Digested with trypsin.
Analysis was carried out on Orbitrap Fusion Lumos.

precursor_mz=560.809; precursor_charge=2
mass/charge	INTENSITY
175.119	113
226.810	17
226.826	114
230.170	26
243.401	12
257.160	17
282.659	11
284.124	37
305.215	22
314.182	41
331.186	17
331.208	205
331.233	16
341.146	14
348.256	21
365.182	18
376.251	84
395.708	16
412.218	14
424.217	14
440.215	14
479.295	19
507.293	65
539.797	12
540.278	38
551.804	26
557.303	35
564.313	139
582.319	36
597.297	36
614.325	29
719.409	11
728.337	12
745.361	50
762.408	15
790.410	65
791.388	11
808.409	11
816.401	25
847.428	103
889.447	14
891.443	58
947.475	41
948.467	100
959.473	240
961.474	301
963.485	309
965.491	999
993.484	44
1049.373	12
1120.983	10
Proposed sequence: [+304.2071]-AMGPEGVR [confident, 99%]
Mods: a TMTpro tag on the N-terminus; Monoisotopic mass: 1119.6031 Da; Explained intensity: 32%; Bond coverage: 6 of 7; Measured neutral mass: 1119.603 Da; Termini: one end was not made by the enzyme; Stretches of unproven order: P4-E5
Peak annotations: y3 331.208, b3 564.313, y1 175.119, b6 847.428, b1 376.251, b2 507.293, b5 790.410, y7 745.361, y3-NH3 314.182, y5-NH3 540.278, GPE internal 284.124, y6-NH3 597.297, y5 557.303, y6 614.325, p-H2O(2+) 551.804, whole tag 305.215, a1 348.256, a2 479.295, y2-NH3 257.160, a5 762.408, GPEG internal 341.146, y7-NH3 728.337